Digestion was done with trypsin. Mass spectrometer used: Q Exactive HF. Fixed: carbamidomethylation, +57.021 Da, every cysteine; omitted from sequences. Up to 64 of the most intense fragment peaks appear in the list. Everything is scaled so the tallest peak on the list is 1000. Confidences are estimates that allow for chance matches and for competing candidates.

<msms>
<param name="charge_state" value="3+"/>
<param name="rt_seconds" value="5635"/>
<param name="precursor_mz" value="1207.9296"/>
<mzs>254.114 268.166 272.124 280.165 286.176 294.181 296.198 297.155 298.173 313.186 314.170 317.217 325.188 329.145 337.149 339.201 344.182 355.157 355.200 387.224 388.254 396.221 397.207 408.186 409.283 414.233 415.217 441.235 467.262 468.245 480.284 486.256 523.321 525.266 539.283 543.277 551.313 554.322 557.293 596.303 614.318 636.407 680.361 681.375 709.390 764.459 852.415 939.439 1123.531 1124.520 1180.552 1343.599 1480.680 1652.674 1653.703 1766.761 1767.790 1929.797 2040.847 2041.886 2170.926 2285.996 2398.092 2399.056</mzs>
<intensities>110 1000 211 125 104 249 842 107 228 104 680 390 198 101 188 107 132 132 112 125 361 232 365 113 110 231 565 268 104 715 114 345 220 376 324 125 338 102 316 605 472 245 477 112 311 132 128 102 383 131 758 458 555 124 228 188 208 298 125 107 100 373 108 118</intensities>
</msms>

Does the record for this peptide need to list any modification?
Negative.

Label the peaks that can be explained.
y3 +AVK (317.217) | y4 +A (388.254) | y5 +Y (551.313) | y6 +E (680.361) | y8 +GD (852.415) | y9 +S (939.439) | y11 +PS (1123.531) | y12 +G (1180.552) | y13 +Y (1343.599) | y14 +H (1480.680) | y17 +NGD (1766.761) | y18 +Y (1929.797) | y22 (2398.092) | b3 +ATL (286.176) | b4 +E (415.217) | b5 +A (486.256) | b6 +A (557.293) | b7 +G (614.318) | y19-NH3 (2040.847) | b3-H2O (268.166) | b4-H2O (397.207) | b5-H2O (468.245) | b6-H2O (539.283) | b7-H2O (596.303) | b8-H2O (709.390) | a4 (387.224) | int EAA-H2O (254.114) | int EAA (272.124) | int TPV-H2O (280.165) | int PVV (296.198) | int TPV (298.173) | int AAGI (313.186) | int LEA (314.170) | int EAAG (329.145) | int TLE (344.182) | int PVVL (409.283) | int PVVLN (523.321) | int PVVLNL (636.407)

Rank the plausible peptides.
ATLEAAGITTPVVLNLQYNGDHYGPSSGDEYAAVK, probability 99%

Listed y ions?
y3, y4, y5, y6, y8, y9, y11, y12, y13, y14, y17, y18 and y22.

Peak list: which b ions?
b3, b4, b5, b6 and b7.

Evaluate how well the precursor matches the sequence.
Compared with the calculated m/z (1207.9284), the error amounts to +1.0 ppm.